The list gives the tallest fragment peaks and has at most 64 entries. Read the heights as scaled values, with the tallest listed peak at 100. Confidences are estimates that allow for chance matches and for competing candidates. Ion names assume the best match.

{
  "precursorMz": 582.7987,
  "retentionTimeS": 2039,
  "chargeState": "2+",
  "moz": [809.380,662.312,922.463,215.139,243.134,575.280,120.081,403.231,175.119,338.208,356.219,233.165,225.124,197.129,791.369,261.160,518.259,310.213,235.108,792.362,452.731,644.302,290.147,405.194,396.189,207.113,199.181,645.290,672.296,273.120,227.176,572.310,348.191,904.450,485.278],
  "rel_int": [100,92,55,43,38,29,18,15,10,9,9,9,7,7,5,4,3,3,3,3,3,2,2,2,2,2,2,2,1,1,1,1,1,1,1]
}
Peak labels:
120.081,immonium F
175.119,y1+
199.181,internal-LL-CO
207.113,internal-FS-CO
215.139,a2+
225.124,b2-H2O+
227.176,internal-LL
233.165,internal-LF-CO
235.108,internal-FS
243.134,b2+
261.160,internal-LF
273.120,y2-NH3+
290.147,y2+
338.208,b3-H2O+
348.191,internal-LFS
356.219,b3+
396.189,y7-H2O++
403.231,y3+
405.194,y7++
452.731,y8-H2O++
485.278,b4-H2O+
518.259,y4+
572.310,b5-H2O+
575.280,y5+
644.302,y6-H2O+
645.290,y6-NH3+
662.312,y6+
791.369,y7-H2O+
809.380,y7+
904.450,y8-H2O+
922.463,y8+
Possible peptides:
#1 ELLFSGDIDR (very high)
Mods: none
Chemical formula: C51H81N13O18
Calculated monoisotopic mass: 1163.5823 Da
Error: +0.5 ppm
Bond coverage: 8 of 9
Source protein: SPBc2 prophage-derived glycosyltransferase SunS (sunS1, A0A0D8FWE2)
Species: Ferrimicrobium acidiphilum
Residues whose order the peaks leave open: E1-L2

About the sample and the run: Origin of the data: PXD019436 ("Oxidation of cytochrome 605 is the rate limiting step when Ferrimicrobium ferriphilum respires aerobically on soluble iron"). Sample origin: Ferrimicrobium acidiphilum DSM 19497. Peptides were generated by digestion with trypsin. The peptide ions were fragmented by HCD; the mass spectrometer was Orbitrap Fusion.